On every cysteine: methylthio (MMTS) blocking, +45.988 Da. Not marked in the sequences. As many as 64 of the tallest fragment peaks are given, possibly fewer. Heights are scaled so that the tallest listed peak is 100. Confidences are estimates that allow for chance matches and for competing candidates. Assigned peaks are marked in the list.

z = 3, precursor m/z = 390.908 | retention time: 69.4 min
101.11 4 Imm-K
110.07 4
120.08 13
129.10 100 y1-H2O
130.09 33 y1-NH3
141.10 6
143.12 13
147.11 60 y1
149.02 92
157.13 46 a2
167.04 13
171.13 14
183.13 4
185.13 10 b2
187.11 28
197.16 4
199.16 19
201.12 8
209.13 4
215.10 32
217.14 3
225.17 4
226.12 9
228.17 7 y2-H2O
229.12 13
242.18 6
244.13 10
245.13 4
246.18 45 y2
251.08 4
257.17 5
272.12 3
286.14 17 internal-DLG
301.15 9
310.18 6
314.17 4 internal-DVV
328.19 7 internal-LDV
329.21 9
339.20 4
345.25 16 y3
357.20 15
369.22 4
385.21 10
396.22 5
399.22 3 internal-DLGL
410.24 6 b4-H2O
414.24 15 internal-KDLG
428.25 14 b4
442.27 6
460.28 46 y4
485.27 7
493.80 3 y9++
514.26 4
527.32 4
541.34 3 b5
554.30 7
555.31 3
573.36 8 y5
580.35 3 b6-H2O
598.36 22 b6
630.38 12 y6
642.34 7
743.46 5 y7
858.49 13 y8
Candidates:
- ALKDLGLDVVK [confident, 99%]
Chemical formula: C53H95N13O16 | Calculated mass: 1169.7020 Da | Bond coverage: 9 of 10 | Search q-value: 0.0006 | Measured neutral mass: 1169.702 Da

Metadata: Material from Solanum tuberosum was analysed. Experimental condition: material: tuber tissue. The protease here was trypsin. Instrument: Q Exactive.